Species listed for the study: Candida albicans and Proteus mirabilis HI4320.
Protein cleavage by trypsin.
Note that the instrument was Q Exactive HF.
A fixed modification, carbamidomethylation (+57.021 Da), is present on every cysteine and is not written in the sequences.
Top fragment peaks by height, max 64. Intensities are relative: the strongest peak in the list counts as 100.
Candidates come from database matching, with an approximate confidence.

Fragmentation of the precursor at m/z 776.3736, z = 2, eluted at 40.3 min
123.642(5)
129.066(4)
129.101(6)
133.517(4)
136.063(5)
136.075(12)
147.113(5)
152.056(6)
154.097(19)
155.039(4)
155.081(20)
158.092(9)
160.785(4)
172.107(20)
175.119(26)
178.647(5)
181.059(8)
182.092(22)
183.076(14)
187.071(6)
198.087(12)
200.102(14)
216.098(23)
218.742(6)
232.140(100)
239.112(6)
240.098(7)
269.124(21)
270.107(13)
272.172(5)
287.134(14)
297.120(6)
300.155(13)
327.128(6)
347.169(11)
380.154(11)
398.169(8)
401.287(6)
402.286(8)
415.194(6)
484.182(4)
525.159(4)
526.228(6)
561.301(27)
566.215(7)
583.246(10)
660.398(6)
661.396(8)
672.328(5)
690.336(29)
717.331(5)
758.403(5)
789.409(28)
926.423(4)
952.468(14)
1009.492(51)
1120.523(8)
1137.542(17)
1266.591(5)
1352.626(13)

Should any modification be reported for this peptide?
No, there is none to report.

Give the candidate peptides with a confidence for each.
{"QASQQGYVETLDGR": 0.99}

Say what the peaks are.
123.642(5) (?)
129.066(4) (?)
129.101(6) (?)
133.517(4) (?)
136.063(5) (?)
136.075(12) (imm Y)
147.113(5) (?)
152.056(6) (?)
154.097(19) (?)
155.039(4) (?)
155.081(20) (?)
158.092(9) (y1-NH3)
160.785(4) (?)
172.107(20) (a2)
175.119(26) (y1)
178.647(5) (?)
181.059(8) (?)
182.092(22) (b2-H2O)
183.076(14) (b2-NH3)
187.071(6) (?)
198.087(12) (internal SQ-H2O)
200.102(14) (b2)
216.098(23) (internal SQ)
218.742(6) (?)
232.140(100) (y2)
239.112(6) (?)
240.098(7) (?)
269.124(21) (b3-H2O)
270.107(13) (b3-NH3)
272.172(5) (?)
287.134(14) (b3)
297.120(6) (?)
300.155(13) (?)
327.128(6) (?)
347.169(11) (y3)
380.154(11) (?)
398.169(8) (b4-NH3)
401.287(6) (?)
402.286(8) (?)
415.194(6) (b4)
484.182(4) (?)
525.159(4) (?)
526.228(6) (b5-NH3)
561.301(27) (y5)
566.215(7) (?)
583.246(10) (b6-NH3)
660.398(6) (?)
661.396(8) (?)
672.328(5) (y6-H2O)
690.336(29) (y6)
717.331(5) (?)
758.403(5) (?)
789.409(28) (y7)
926.423(4) (?)
952.468(14) (y8)
1009.492(51) (y9)
1120.523(8) (y10-NH3)
1137.542(17) (y10)
1266.591(5) (?)
1352.626(13) (y12)

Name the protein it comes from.
DNA polymerase I (polA, B4EZ66, Proteus mirabilis), residues 811 to 824.